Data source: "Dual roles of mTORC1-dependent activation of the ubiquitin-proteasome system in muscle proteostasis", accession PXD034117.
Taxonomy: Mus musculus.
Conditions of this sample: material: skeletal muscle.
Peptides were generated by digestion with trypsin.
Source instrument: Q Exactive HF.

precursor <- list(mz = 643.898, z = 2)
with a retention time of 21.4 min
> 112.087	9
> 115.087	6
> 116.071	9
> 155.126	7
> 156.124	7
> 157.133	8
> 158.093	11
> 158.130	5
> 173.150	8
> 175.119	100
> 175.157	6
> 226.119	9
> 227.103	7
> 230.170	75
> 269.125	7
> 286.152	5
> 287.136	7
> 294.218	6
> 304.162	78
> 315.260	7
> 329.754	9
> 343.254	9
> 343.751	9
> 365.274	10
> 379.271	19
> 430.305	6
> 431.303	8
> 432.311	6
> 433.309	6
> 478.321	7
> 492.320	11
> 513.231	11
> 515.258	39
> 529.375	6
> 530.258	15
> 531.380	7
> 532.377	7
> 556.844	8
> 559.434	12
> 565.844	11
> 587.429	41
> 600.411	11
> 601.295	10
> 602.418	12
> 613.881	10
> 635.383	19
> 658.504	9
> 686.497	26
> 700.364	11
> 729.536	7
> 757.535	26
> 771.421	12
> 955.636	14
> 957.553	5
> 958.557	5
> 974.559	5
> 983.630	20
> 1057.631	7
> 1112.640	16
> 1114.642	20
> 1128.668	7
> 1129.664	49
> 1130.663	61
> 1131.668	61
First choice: (tmt)-K(tmt)VAPEER
Chance of being right: 99%
Elemental formula: C51[13C]8H101N13[15N]2O16; Cleavages seen: 5 of 6; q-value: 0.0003; Organism: Mus musculus; Neutral mass: 1285.781 Da
Labelled peaks:
| m/z | ion |
|---|---|
| 112.087 | immonium R-NH3 |
| 158.093 | y1-NH3+ |
| 175.119 | y1+ |
| 227.103 | PE internal |
| 230.170 | tag ion |
| 286.152 | y2-H2O+ |
| 287.136 | y2-NH3+ |
| 304.162 | y2+ |
| 492.320 | b5++ |
| 513.231 | y4-NH3+ |
| 530.258 | y4+ |
| 556.844 | b6++ |
| 559.434 | a1+ |
| 587.429 | b1+ |
| 601.295 | y5+ |
| 635.383 | precursor-NH3++ |
| 658.504 | a2+ |
| 686.497 | b2+ |
| 700.364 | y6+ |
| 729.536 | a3+ |
| 757.535 | b3+ |
| 955.636 | a5+ |
| 983.630 | b5+ |